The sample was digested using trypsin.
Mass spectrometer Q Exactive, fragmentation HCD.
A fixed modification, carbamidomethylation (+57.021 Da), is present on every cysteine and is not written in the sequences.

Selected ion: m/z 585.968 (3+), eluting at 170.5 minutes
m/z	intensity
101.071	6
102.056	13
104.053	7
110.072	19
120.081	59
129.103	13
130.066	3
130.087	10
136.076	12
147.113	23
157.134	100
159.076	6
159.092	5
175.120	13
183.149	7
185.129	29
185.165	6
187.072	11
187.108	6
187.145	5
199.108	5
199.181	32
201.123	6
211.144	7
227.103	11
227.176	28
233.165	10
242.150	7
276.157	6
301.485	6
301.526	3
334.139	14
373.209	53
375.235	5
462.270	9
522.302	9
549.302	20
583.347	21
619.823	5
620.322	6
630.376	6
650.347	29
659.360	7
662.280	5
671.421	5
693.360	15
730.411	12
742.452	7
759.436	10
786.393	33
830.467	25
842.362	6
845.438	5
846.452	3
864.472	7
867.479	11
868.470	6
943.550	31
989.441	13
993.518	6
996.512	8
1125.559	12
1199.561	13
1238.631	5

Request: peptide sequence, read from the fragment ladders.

From precursor m/z 585.968 and charge 3+, the neutral mass comes to 1754.882 Da.

y ladder from the C-terminus, baseline water + proton = 19.018:
y1 147.113: +128.095 = K
y2 276.157: +129.044 = E
y3 373.209: +97.052 = P
y5 583.347: +210.138 = a gap that may be L/I + P (this step gives no order)
y6 730.411: +147.064 = F
y7 867.479: +137.068 = H
y8 996.512: +129.033 = E
y9 1125.559: +129.047 = E
y10 1238.631: +113.072 = L/I
Remaining mass between the last y ion and MH+: 517.26 = unidentified residues

b ladder as read from the N-terminus, with a proton (1.007) as the base:
b2 185.129: +184.122 = a gap that may be A + L/I (this step gives no order)
b3 242.150: +57.021 = G

Joining the ladders at b 242.150 and y 1238.631: 276.12 = a gap that may be E + F (this step gives no order)

What the steps support is [184.122]G[276.12]LEEHF[210.138]PEK; they leave the rest open. I and L are not distinguished.

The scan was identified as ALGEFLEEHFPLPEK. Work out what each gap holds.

The gap of 184.122 is AL, calculated 184.121.
The gap of 276.12 is EF, calculated 276.111.
The gap of 210.138 is PL, calculated 210.137.
The whole peptide comes to 1754.888 Da, against 1754.882 measured.

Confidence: near certain
Peak annotations:
- 102.056: E immonium
- 110.072: H immonium
- 120.081: F immonium
- 129.103: y1-18
- 130.066: y2-17^2+
- 130.087: y1-17
- 147.113: y1
- 157.134: a2
- 159.076: int(GE-28)
- 183.149: int(PL-28)
- 185.129: b2
- 187.072: int(GE)
- 187.108: y3^2+
- 199.108: int(PE-28)
- 211.144: int(PL)
- 227.103: int(PE)
- 242.150: b3
- 276.157: y2
- 334.139: int(GEF)
- 373.209: y3
- 583.347: y5
- 619.823: y10^2+
- 620.322: y10^2+ M+1
- 693.360: y11^2+
- 730.411: y6
- 786.393: y13^2+
- 867.479: y7
- 996.512: y8
- 1125.559: y9
- 1238.631: y10